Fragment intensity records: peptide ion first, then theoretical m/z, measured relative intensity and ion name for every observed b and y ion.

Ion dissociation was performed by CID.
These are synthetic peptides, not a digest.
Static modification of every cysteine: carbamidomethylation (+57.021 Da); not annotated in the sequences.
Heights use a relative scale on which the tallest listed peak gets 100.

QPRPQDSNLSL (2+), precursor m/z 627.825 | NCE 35
  562.278 [100%] = b10++
  518.762 [83%] = b9++
  219.134 [36%] = y2
  1036.517 [19%] = b9
  462.220 [14%] = b8++
  923.433 [10%] = b8
  873.431 [8%] = y8
  382.220 [6%] = b3
  722.358 [6%] = b6
  533.293 [6%] = y5
  332.218 [6%] = y3
  515.270 [5%] = y9++
  479.272 [5%] = b4
  563.796 [4%] = y10++
  607.331 [4%] = b5
  809.390 [2%] = b7
  446.261 [2%] = y4
  1029.532 [1%] = y9
  648.320 [1%] = y6
  1123.549 [1%] = b10
  1126.585 [1%] = y10
  776.378 [1%] = y7
  226.119 [1%] = b2
  405.199 [1%] = b7++

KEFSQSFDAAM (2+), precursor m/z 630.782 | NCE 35
  556.256 [100%] = b10++
  1111.505 [79%] = b10
  1040.468 [50%] = b9
  854.404 [30%] = b7
  620.304 [30%] = b5
  520.738 [27%] = b9++
  492.245 [27%] = b4
  707.336 [16%] = b6
  221.095 [14%] = y2
  969.431 [14%] = b8
  405.213 [13%] = b3
  856.351 [11%] = y8
  641.260 [9%] = y6
  554.228 [8%] = y5
  407.159 [8%] = y4
  769.319 [7%] = y7
  258.145 [6%] = b2
  485.219 [5%] = b8++
  1003.419 [4%] = y9
  292.133 [3%] = y3
  354.172 [2%] = b6++
  1132.462 [1%] = y10

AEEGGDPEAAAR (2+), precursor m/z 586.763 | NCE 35
  614.326 [100%] = y6
  559.199 [50%] = b6
  843.396 [49%] = y9
  486.723 [48%] = y10++
  972.438 [34%] = y10
  786.374 [18%] = y8
  729.353 [14%] = y7
  201.087 [14%] = b2
  307.666 [11%] = y6++
  388.230 [11%] = y4
  317.193 [10%] = y3
  246.156 [10%] = y2
  330.130 [9%] = b3
  927.369 [8%] = b10
  856.332 [6%] = b9
  998.406 [5%] = b11
  785.295 [4%] = b8
  387.151 [3%] = b4
  551.244 [3%] = y11++
  444.173 [3%] = b5
  517.273 [3%] = y5
  175.119 [2%] = y1
  393.691 [1%] = y8++
  656.252 [1%] = b7
  365.180 [1%] = y7++
  422.201 [1%] = y9++
  1101.481 [1%] = y11

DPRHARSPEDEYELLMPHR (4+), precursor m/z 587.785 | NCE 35
  848.390 [100%] = b14++
  409.231 [90%] = y3
  791.848 [72%] = b13++
  904.932 [52%] = b15++
  540.271 [38%] = y4
  653.355 [28%] = y5
  565.929 [20%] = b14+++
  603.624 [12%] = b15+++
  727.326 [11%] = b12++
  725.341 [10%] = b18+++
  645.795 [10%] = b11++
  523.760 [9%] = b9++
  766.439 [8%] = y6
  270.639 [6%] = y4++
  970.452 [6%] = b16++
  205.119 [5%] = y3++
  327.181 [5%] = y5++
  764.859 [4%] = y12++
  647.304 [4%] = b16+++
  716.332 [4%] = y11++
  529.776 [4%] = y8++
  448.245 [3%] = y7++
  312.178 [3%] = y2
  510.242 [3%] = y12+++
  539.252 [2%] = y13+++
  895.482 [2%] = y7
  745.036 [2%] = y18+++
  651.811 [2%] = y10++
  175.119 [2%] = y1
  594.298 [2%] = y9++
  614.965 [2%] = y15+++
  577.284 [2%] = b5
  506.247 [2%] = b4
  808.375 [1%] = y13++
  245.133 [1%] = b6+++
  459.239 [1%] = b8++
  349.509 [1%] = b9+++
  353.520 [1%] = y8+++
  369.188 [1%] = b3
  169.421 [1%] = b4+++
  306.495 [1%] = b8+++
  820.417 [1%] = b7
  591.286 [1%] = y14+++
  299.165 [1%] = y7+++
  917.470 [1%] = b8
  387.851 [1%] = b10+++
  274.144 [1%] = b7+++
  213.087 [1%] = b2
  256.151 [1%] = y6+++
  396.534 [1%] = y9+++
  886.425 [1%] = y14++
  581.273 [1%] = b10++
  1046.513 [1%] = b9
  180.762 [1%] = y4+++
  185.098 [1%] = b3++
  289.146 [1%] = b5++
  218.457 [1%] = y5+++
  367.196 [1%] = b6++
  1161.540 [1%] = b10
  1068.524 [1%] = y17++
  1058.545 [1%] = y8
  193.100 [1%] = b5+++
  1187.588 [1%] = y9

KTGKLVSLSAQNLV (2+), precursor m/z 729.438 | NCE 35
  670.898 [100%] = b13++
  827.535 [45%] = b8
  627.419 [44%] = b6
  614.356 [36%] = b12++
  614.867 [27%] = y12++
  714.451 [21%] = b7
  1113.663 [19%] = b11
  831.457 [18%] = y8
  914.567 [18%] = b9
  985.604 [11%] = b10
  631.341 [11%] = y6
  528.350 [11%] = b5
  557.335 [9%] = b11++
  665.390 [9%] = y13++
  544.309 [8%] = y5
  415.266 [7%] = b4
  1329.774 [6%] = y13
  930.525 [6%] = y9
  1228.726 [5%] = y12
  493.306 [4%] = b10++
  345.213 [4%] = y3
  586.356 [3%] = y11++
  1043.609 [3%] = y10
  287.171 [3%] = b3
  744.425 [3%] = y7
  1227.706 [3%] = b12
  473.272 [2%] = y4
  414.271 [1%] = b8++
  230.150 [1%] = b2
  231.170 [1%] = y2
  1171.704 [1%] = y11
  1340.790 [1%] = b13

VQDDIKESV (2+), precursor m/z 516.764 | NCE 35
  805.394 [100%] = y7
  458.188 [35%] = b4
  458.225 [35%] = b8++
  228.134 [30%] = b2
  467.230 [19%] = y8++
  462.256 [16%] = y4
  690.367 [12%] = y6
  575.340 [11%] = y5
  571.272 [10%] = b5
  343.161 [7%] = b3
  828.410 [6%] = b7
  915.442 [6%] = b8
  205.118 [4%] = y2
  933.452 [4%] = y8
  699.367 [2%] = b6
  334.161 [2%] = y3
  414.709 [1%] = b7++
  403.201 [1%] = y7++
  350.187 [1%] = b6++
  288.174 [1%] = y5++

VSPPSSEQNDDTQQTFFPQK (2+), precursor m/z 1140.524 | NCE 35
  1047.474 [100%] = y18++
  1908.825 [2%] = b17
  1090.990 [2%] = y19++
  372.224 [2%] = y3
  1239.600 [2%] = y10
  519.293 [2%] = y4
  1124.573 [2%] = y9
  1761.756 [1%] = b16
  1468.670 [1%] = y12
  767.409 [1%] = y6
  666.361 [1%] = y5
  1596.729 [1%] = y13
  1041.448 [1%] = b10
  1354.627 [1%] = y11
  895.467 [1%] = y7
  1513.640 [1%] = b14
  1023.526 [1%] = y8
  1725.771 [1%] = y14
  1996.888 [1%] = y17
  812.378 [1%] = b8
  1812.803 [1%] = y15
  684.320 [1%] = b7
  1385.582 [1%] = b13
  1614.688 [1%] = b15
  998.948 [1%] = y17++
  1257.523 [1%] = b12
  1156.475 [1%] = b11
  926.421 [1%] = b9
  950.421 [1%] = y16++
  555.277 [1%] = b6
  1899.836 [1%] = y16
  863.389 [1%] = y14++
  798.868 [1%] = y13++
  906.905 [1%] = y15++
  381.213 [1%] = b4
  468.245 [1%] = b5
  734.839 [1%] = y12++

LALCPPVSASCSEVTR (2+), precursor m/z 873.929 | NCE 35
  645.311 [100%] = y12++
  1289.615 [79%] = y12
  725.327 [33%] = y13++
  996.441 [16%] = y9
  996.518 [16%] = b10
  838.372 [11%] = y7
  838.449 [11%] = b8
  458.243 [11%] = b4
  751.340 [10%] = y6
  751.417 [10%] = b7
  909.409 [9%] = y8
  909.486 [9%] = b9
  1192.563 [8%] = y11
  781.869 [7%] = y14++
  596.785 [4%] = y11++
  817.387 [2%] = y15++
  1449.646 [2%] = y13
  298.213 [2%] = b3
  591.310 [2%] = y5
  555.296 [2%] = b5
  276.167 [1%] = y2
  1471.692 [1%] = b14
  375.235 [1%] = y3
  1095.510 [1%] = y10
  1372.624 [1%] = b13
  652.349 [1%] = b6
  504.278 [1%] = y4
  1572.740 [1%] = b15
  455.208 [1%] = y8++
  1156.549 [1%] = b11
  1243.581 [1%] = b12
  1562.730 [1%] = y14
  548.259 [1%] = y10++

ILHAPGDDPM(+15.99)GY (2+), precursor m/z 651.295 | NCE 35
  819.400 [100%] = b8
  483.191 [88%] = y4
  532.247 [85%] = b10++
  532.324 [85%] = b5
  560.758 [78%] = b11++
  867.319 [36%] = y8
  435.271 [36%] = b4
  704.373 [22%] = b7
  598.218 [19%] = y5
  364.234 [15%] = b3
  1063.488 [14%] = b10
  938.356 [8%] = y9
  458.730 [7%] = b9++
  386.138 [6%] = y3
  239.103 [6%] = y2
  1075.415 [5%] = y10
  1120.509 [5%] = b11
  538.211 [5%] = y10++
  916.452 [4%] = b9
  589.346 [3%] = b6
  594.753 [3%] = y11++
  770.266 [2%] = y7
  713.245 [1%] = y6
  227.175 [1%] = b2
  410.203 [1%] = b8++
  1188.499 [1%] = y11
  295.176 [1%] = b6++
  182.081 [1%] = y1

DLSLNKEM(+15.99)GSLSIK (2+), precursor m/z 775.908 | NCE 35
  718.395 [100%] = y13++
  661.853 [55%] = y12++
  618.337 [25%] = y11++
  880.444 [24%] = y8
  1122.582 [19%] = y10
  1008.539 [15%] = y9
  604.366 [14%] = y6
  751.402 [14%] = y7
  347.229 [12%] = y3
  561.795 [11%] = y10++
  547.345 [9%] = y5
  316.150 [9%] = b3
  1404.704 [8%] = b13
  800.415 [8%] = b7
  1291.620 [6%] = b12
  1091.504 [6%] = b10
  646.314 [6%] = b12++
  702.856 [6%] = b13++
  947.450 [6%] = b8
  543.277 [5%] = b5
  1204.588 [5%] = b11
  260.197 [5%] = y2
  671.372 [4%] = b6
  429.234 [4%] = b4
  546.255 [4%] = b10++
  460.313 [3%] = y4
  474.229 [3%] = b8++
  1322.698 [3%] = y12
  1235.666 [3%] = y11
  1004.472 [2%] = b9
  229.118 [2%] = b2
  376.205 [1%] = y7++
  1435.782 [1%] = y13

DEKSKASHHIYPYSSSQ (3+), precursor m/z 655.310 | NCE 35
  909.426 [100%] = b16++
  865.910 [67%] = b15++
  822.394 [33%] = b14++
  567.289 [25%] = b10++
  778.878 [21%] = b13++
  860.426 [8%] = y15++
  648.820 [8%] = b11++
  831.352 [8%] = y7
  510.746 [7%] = b9++
  668.289 [7%] = y6
  796.379 [5%] = y14++
  883.427 [3%] = b8
  697.347 [3%] = b12++
  245.077 [3%] = b2
  373.172 [2%] = b3
  408.173 [2%] = y4
  746.368 [2%] = b7
  442.217 [2%] = b8++
  234.108 [2%] = y2
  460.204 [1%] = b4
  1081.495 [1%] = y9
  321.140 [1%] = y3
  330.172 [1%] = b6++
  944.436 [1%] = y8
  1133.570 [1%] = b10
  1020.486 [1%] = b9
  1296.633 [1%] = b11
  571.236 [1%] = y5
  659.336 [1%] = b6
  187.090 [1%] = b3++
  653.297 [1%] = y11++
  1218.554 [1%] = y10

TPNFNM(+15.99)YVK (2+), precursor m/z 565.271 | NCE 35
  514.747 [100%] = y8++
  556.280 [65%] = y4
  931.434 [36%] = y7
  670.323 [30%] = y5
  817.391 [21%] = y6
  466.221 [19%] = y7++
  983.429 [12%] = b8
  199.108 [8%] = b2
  409.199 [8%] = y6++
  409.245 [8%] = y3
  884.361 [5%] = b7
  460.219 [5%] = b4
  721.297 [4%] = b6
  246.181 [3%] = y2
  1028.487 [1%] = y8
  313.151 [1%] = b3
  574.262 [1%] = b5
  335.665 [1%] = y5++